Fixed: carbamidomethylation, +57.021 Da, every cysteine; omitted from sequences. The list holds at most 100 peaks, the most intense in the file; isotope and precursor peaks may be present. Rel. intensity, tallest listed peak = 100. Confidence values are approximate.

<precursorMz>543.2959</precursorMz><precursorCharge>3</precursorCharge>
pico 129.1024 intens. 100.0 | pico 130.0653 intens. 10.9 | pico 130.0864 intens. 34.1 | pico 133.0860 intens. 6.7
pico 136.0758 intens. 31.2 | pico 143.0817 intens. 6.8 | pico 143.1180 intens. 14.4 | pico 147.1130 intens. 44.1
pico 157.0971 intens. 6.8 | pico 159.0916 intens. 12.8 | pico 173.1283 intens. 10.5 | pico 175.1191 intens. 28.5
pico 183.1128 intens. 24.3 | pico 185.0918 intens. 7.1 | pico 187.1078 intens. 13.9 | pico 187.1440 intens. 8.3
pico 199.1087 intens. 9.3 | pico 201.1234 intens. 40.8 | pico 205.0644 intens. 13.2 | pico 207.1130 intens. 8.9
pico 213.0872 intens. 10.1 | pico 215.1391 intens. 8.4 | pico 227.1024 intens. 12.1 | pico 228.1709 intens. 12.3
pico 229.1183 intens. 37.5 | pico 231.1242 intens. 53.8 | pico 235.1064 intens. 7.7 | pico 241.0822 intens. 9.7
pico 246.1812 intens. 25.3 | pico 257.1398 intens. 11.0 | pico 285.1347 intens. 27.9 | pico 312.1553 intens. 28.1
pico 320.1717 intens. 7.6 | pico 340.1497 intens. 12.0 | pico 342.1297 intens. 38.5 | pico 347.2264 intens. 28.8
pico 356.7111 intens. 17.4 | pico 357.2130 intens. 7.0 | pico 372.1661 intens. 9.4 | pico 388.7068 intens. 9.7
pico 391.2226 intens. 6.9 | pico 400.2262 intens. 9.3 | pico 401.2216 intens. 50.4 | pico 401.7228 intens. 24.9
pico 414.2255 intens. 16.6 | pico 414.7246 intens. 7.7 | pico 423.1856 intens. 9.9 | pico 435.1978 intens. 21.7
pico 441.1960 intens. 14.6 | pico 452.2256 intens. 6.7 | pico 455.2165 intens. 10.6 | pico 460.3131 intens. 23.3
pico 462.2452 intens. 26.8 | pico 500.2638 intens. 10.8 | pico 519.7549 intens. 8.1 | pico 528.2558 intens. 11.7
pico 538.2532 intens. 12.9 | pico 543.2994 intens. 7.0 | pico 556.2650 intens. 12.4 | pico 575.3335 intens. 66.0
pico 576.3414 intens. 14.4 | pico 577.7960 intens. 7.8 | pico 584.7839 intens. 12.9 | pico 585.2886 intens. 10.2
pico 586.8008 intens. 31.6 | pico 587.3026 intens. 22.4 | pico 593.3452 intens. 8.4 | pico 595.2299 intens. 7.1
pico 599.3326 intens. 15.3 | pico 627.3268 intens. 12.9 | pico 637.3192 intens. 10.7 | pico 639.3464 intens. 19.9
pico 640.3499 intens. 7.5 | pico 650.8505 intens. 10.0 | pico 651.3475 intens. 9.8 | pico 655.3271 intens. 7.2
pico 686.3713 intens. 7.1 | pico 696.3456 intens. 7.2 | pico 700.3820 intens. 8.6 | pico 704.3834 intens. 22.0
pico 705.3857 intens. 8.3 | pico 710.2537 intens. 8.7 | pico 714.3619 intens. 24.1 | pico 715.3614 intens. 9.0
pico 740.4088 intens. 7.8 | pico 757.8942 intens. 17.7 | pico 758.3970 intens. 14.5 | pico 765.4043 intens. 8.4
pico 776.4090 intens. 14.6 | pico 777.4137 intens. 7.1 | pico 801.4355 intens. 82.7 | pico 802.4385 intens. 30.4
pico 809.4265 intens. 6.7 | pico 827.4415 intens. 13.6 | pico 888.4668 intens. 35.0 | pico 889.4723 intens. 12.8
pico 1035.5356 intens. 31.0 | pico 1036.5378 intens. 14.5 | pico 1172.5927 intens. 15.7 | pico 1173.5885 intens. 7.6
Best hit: LDVKHFSPEDLTVK 99%
Molecular formula: C74H118N18O23
Calculated monoisotopic mass: 1626.8617 Da
Explained intensity: 61%
Bonds covered: 12 of 13
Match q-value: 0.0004
Source protein: Alpha-crystallin A chain (CRYAA, P02489)
Residues: 75-88
Order taken from the database: E9-D10
What each peak is: {"129.1024": "y1-H2O", "130.0864": "y1-NH3", "147.1130": "y1", "157.0971": "int SP-CO", "185.0918": "int SP", "187.1440": "int LT-CO", "199.1087": "int PE-CO", "201.1234": "a2", "207.1130": "int FS-CO", "215.1391": "int LT", "227.1024": "int PE", "228.1709": "y2-H2O", "229.1183": "b2", "235.1064": "int FS", "246.1812": "y2", "257.1398": "int HF-CO", "285.1347": "int HF", "342.1297": "int PED", "347.2264": "y3", "372.1661": "int HFS", "401.2216": "y7^2+", "401.7228": "y7^2+ M+1", "414.2255": "b7^2+", "414.7246": "b7^2+ M+1", "455.2165": "int PEDL", "460.3131": "y4", "500.2638": "int KHFS", "556.2650": "int PEDLT", "577.7960": "y10-H2O^2+", "584.7839": "b10^2+", "585.2886": "b10^2+ M+1", "586.8008": "y10^2+", "587.3026": "y10^2+ M+1", "593.3452": "b5", "650.8505": "y11^2+", "651.3475": "y11^2+ M+1", "655.3271": "int PEDLTV", "686.3713": "y6-H2O", "700.3820": "y12^2+", "704.3834": "y6", "705.3857": "y6 M+1", "740.4088": "b6", "757.8942": "y13^2+", "758.3970": "y13^2+ M+1", "801.4355": "y7", "802.4385": "y7 M+1", "809.4265": "b7-H2O", "827.4415": "b7", "888.4668": "y8", "889.4723": "y8 M+1", "1035.5356": "y9", "1036.5378": "y9 M+1", "1172.5927": "y10", "1173.5885": "y10 M+1"}

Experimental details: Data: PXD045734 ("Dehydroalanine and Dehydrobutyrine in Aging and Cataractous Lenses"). Sample source (organism): Homo sapiens. Sample details: material: lens fiber cells; extract: urea-insoluble fraction; lens region: outer nucleus. Cleavage enzyme: trypsin. The spectra come from Q Exactive, and fragmentation was by HCD.